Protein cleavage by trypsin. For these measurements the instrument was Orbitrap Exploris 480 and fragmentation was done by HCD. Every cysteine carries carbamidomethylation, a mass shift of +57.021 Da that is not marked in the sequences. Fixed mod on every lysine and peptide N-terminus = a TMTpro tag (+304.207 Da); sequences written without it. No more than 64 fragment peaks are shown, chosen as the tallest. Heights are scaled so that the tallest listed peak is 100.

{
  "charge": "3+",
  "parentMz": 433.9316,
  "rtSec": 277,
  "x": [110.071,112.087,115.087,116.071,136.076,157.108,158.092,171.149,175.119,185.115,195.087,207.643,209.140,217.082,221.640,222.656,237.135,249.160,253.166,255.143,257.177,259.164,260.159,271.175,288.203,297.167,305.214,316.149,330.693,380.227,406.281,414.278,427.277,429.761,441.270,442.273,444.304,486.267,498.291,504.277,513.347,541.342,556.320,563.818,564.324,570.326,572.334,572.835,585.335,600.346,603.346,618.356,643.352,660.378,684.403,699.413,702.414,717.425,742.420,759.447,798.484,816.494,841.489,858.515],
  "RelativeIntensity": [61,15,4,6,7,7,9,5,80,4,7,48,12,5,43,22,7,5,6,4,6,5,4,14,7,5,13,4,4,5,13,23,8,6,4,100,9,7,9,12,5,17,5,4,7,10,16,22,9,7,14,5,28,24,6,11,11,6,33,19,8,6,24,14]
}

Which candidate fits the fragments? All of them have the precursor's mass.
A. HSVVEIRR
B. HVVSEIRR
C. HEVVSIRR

Answer: B
Count of matched b and y ions: 7 for A, 13 for B and 7 for C.

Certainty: 95%
Labelled peaks: 110.071 (immonium H), 112.087 (immonium R-NH3), 157.108 (y1-H2O), 158.092 (y1-NH3), 175.119 (y1), 217.082 (internal SE), 221.640 (b1++), 222.656 (y3++), 271.175 (b2++), 305.214 (tag ion), 316.149 (internal VSE), 330.693 (y5++), 380.227 (y6++), 414.278 (a1), 427.277 (y3-NH3), 429.761 (y7++), 442.273 (b1), 444.304 (y3), 486.267 (internal SEIR), 513.347 (a2), 541.342 (b2), 556.320 (y4-NH3), 643.352 (y5-NH3), 660.378 (y5), 742.420 (y6-NH3), 759.447 (y6), 841.489 (y7-NH3), 858.515 (y7)